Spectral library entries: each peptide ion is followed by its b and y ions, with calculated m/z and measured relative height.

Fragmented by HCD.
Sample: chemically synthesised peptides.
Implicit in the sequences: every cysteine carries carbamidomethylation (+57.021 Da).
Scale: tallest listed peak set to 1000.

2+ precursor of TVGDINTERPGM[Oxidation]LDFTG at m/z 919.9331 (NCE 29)
177.087 <280> [y2]
201.123 <1000> [b2]
258.145 <220> [b3]
324.155 <150> [y3]
373.172 <720> [b4]
439.182 <30> [y4]
486.256 <200> [b5]
552.266 <40> [y5]
600.299 <80> [b6]
644.304 <60> [b12++]
677.309 <70> [y12++]
700.846 <30> [b13++]
701.346 <60> [b7]
733.851 <20> [y13++]
758.359 <210> [b14++]
819.875 <40> [y15++]
830.389 <30> [b8]
831.893 <80> [b15++]
853.376 <380> [y8]
882.417 <50> [b16++]
986.490 <750> [b9]
1009.477 <270> [y9]
1083.543 <20> [b10]
1138.520 <220> [y10]
1140.564 <50> [b11]
1239.567 <350> [y11]
1287.600 <100> [b12]
1353.610 <720> [y12]
1400.684 <80> [b13]
1466.694 <180> [y13]
1515.711 <150> [b14]
1581.721 <50> [y14]
1638.743 <420> [y15]
1662.779 <30> [b15]

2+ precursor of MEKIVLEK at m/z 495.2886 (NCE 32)
147.113 <630> [y1]
261.090 <470> [b2]
276.155 <310> [y2]
365.247 <280> [y6++]
389.185 <120> [b3]
389.239 <470> [y3]
429.768 <130> [y7++]
488.308 <540> [y4]
502.269 <280> [b4]
601.392 <640> [y5]
714.422 <100> [b6]
729.487 <1000> [y6]
843.464 <60> [b7]
858.529 <550> [y7]

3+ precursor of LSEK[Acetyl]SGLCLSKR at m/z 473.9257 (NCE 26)
175.119 <20> [y1]
201.123 <80> [b2]
332.184 <40> [y5++]
388.726 <20> [y6++]
390.246 <60> [y3]
417.237 <50> [y7++]
460.753 <240> [y8++]
503.330 <60> [y4]
545.805 <290> [y9++]
610.327 <400> [y10++]
644.325 <20> [b6]
653.843 <1000> [y11++]
663.361 <90> [y5]
776.445 <20> [y6]
833.466 <60> [y7]
920.498 <90> [y8]
1090.604 <10> [y9]

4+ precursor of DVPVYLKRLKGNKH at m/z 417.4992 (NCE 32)
156.077 <1000> [y1]
215.103 <140> [b2]
284.172 <20> [y2]
398.215 <10> [y3]
419.591 <80> [y10+++]
452.614 <70> [y11+++]
455.236 <40> [y4]
484.965 <380> [y12+++]
490.809 <70> [y8++]
542.829 <30> [b9++]
547.351 <110> [y9++]
628.883 <520> [y10++]
678.417 <190> [y11++]
1084.651 <10> [b9]

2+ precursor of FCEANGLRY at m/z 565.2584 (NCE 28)
182.081 <130> [y1]
308.106 <360> [b2]
338.182 <60> [y2]
437.149 <100> [b3]
451.266 <30> [y3]
491.724 <220> [y8++]
508.186 <40> [b4]
508.288 <170> [y4]
622.229 <10> [b5]
622.331 <260> [y5]
693.368 <520> [y6]
822.410 <1000> [y7]
948.436 <10> [b8]
982.441 <250> [y8]

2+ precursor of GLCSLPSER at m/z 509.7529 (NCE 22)
171.113 <120> [b2]
175.119 <20> [y1]
331.143 <230> [b3]
391.194 <20> [y3]
418.175 <60> [b4]
424.700 <1000> [y7++]
481.242 <20> [y8++]
488.246 <990> [y4]
531.260 <120> [b5]
601.330 <150> [y5]
688.362 <440> [y6]
848.393 <230> [y7]

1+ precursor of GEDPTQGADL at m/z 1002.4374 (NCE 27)
187.071 <10> [b2]
247.129 <10> [y2]
302.098 <50> [b3]
375.187 <20> [y4]
399.151 <60> [b4]
500.199 <80> [b5]
503.246 <360> [y5]
604.294 <60> [y6]
628.257 <650> [b6]
685.279 <380> [b7]
701.346 <1000> [y7]
756.316 <780> [b8]
816.373 <230> [y8]
871.343 <310> [b9]

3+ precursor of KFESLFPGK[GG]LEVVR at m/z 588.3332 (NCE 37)
175.119 <260> [y1]
274.187 <120> [y2]
276.171 <60> [b2]
373.256 <310> [y3]
405.213 <70> [b3]
429.264 <50> [y6++]
457.775 <20> [y7++]
492.245 <70> [b4]
502.298 <720> [y4]
506.301 <730> [y8++]
579.835 <40> [y9++]
605.329 <310> [b5]
615.382 <1000> [y5]
752.398 <330> [b6]
857.520 <290> [y6]
906.472 <30> [b8]
914.542 <620> [y7]
1011.595 <840> [y8]
1148.610 <20> [b9]
1158.663 <70> [y9]
1358.779 <20> [y11]

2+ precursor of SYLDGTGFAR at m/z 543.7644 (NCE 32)
175.119 <70> [y1]
246.156 <30> [y2]
251.103 <480> [b2]
364.187 <30> [b3]
393.224 <20> [y3]
450.246 <160> [y4]
479.214 <10> [b4]
551.294 <90> [y5]
608.315 <770> [y6]
723.342 <1000> [y7]
836.426 <860> [y8]

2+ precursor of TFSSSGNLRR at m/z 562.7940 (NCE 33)
175.119 <1000> [y1]
249.123 <780> [b2]
308.188 <50> [y5++]
336.155 <160> [b3]
351.704 <60> [y6++]
395.220 <100> [y7++]
438.736 <330> [y8++]
512.270 <380> [y9++]
615.369 <70> [y5]
789.433 <130> [y7]
876.465 <370> [y8]
950.469 <270> [b9]

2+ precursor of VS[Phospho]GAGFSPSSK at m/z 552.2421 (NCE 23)
147.113 <160> [y1]
234.145 <190> [y2]
267.074 <240> [b2]
395.133 <230> [b4]
418.230 <270> [y4]
505.262 <630> [y5]
652.330 <290> [y6]
709.352 <1000> [y7]
780.389 <140> [y8]
837.410 <440> [y9]
1004.408 <340> [y10]

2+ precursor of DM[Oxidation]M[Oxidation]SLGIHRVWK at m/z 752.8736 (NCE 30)
147.113 <630> [y1]
263.070 <480> [b2]
333.192 <520> [y2]
410.105 <210> [b3]
432.261 <150> [y3]
497.137 <180> [b4]
504.809 <60> [y8++]
537.247 <250> [b9++]
548.325 <110> [y9++]
586.781 <300> [b10++]
588.362 <290> [y4]
621.842 <270> [y10++]
667.243 <80> [b6]
679.821 <350> [b11++]
695.360 <560> [y11++]
725.421 <620> [y5]
838.505 <170> [y6]
895.526 <1000> [y7]
917.386 <130> [b8]
1008.610 <310> [y8]
1073.487 <90> [b9]
1095.642 <390> [y9]
1172.555 <100> [b10]
1242.678 <80> [y10]
1358.634 <80> [b11]

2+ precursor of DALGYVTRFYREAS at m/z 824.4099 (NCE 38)
106.050 <80> [y1]
177.087 <100> [y2]
187.071 <830> [b2]
300.155 <980> [b3]
357.177 <680> [b4]
462.231 <110> [y4]
464.735 <50> [y7++]
520.240 <150> [b5]
564.793 <50> [y9++]
625.294 <150> [y5]
646.325 <40> [y10++]
671.849 <220> [b11++]
674.836 <70> [y11++]
731.378 <120> [y12++]
736.370 <250> [b12++]
766.896 <1000> [y13++]
771.889 <60> [b13++]
772.362 <410> [y6]
876.457 <90> [b8]
1023.526 <50> [b9]
1128.580 <80> [y9]